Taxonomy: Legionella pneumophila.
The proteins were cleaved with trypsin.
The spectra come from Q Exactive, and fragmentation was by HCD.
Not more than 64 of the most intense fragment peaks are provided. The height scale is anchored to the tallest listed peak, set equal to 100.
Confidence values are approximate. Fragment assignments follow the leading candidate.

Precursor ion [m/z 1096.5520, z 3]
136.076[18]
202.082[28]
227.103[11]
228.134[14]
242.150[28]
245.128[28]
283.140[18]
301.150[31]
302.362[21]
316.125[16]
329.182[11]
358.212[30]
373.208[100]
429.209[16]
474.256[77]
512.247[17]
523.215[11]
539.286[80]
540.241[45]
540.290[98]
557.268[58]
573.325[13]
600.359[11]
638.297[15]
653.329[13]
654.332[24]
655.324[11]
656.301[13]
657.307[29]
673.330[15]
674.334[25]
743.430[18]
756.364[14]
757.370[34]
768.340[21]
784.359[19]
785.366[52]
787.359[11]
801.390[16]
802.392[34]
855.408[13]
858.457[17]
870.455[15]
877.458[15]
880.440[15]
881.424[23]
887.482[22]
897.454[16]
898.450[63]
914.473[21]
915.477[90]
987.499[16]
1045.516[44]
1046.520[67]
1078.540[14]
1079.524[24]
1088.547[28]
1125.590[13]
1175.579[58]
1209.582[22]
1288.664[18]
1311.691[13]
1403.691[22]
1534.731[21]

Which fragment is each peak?
202.08 -> b2, 283.14 -> b3-18, 301.15 -> b3, 329.18 -> int(VQT), 373.21 -> y3, 429.21 -> b4, 474.26 -> y4, 512.25 -> b5-18, 573.33 -> y5, 743.43 -> y7, 787.36 -> b7, 858.46 -> y8, 877.46 -> b16^2, 987.50 -> y9, 1088.55 -> y10, 1125.59 -> b10, 1175.58 -> y11, 1288.66 -> y12, 1311.69 -> b12, 1403.69 -> y13, 1534.73 -> y14

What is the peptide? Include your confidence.
NSVQTQEKPLSVNSQLMDLSTEDGLVTPEK (almost certain, 99%)

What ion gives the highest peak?
m/z 373.208: y3, the last 3 residues (PEK), charge 1+.